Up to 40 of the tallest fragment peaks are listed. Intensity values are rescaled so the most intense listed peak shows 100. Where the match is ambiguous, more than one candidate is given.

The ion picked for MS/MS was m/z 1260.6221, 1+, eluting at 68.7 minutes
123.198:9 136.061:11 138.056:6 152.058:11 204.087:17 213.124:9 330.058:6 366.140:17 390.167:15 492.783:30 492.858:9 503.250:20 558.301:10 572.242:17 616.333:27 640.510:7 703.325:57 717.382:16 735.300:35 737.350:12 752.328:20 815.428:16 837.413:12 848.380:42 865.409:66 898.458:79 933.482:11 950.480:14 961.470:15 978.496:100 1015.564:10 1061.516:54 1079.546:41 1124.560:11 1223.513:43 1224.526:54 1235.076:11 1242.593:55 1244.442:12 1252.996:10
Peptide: QAYPEYLITY - secure, 99%
Theoretical neutral mass: 1259.6074 Da; Error: +5.9 ppm; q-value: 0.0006; Measured neutral mass: 1259.615 Da; Order taken from the database: Q1-A2, P4-Y6
Interpreted peaks: 898.458: y7, 1061.516: y8, 752.328: b6, 865.409: b7, 978.496: b8, 1079.546: b9, 572.242: b5-NH3, 735.300: b6-NH3, 848.380: b7-NH3, 961.470: b8-NH3, 837.413: a7, 1242.593: p-H2O, 390.167: internal YPE, 503.250: internal PEYL, 616.333: internal PEYLI, 717.382: internal PEYLIT

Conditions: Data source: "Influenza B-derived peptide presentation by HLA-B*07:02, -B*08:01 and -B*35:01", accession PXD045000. The analysed material came from Homo sapiens. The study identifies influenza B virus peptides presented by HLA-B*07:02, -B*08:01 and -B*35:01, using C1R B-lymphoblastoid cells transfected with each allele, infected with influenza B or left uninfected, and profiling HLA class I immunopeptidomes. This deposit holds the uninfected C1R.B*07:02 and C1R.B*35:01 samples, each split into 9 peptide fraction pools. The sample: strain: C1R.B*35:01; material: B-lymphoblastoid cells; genotype: transfected with HLA-B*35:01; treatment: uninfected; extract: HLA class I peptides immunopurified with W6/32 antibody; fraction: pool 5. Digestion protocol: none (no protease). The experiment used Q Exactive as its mass spectrometer.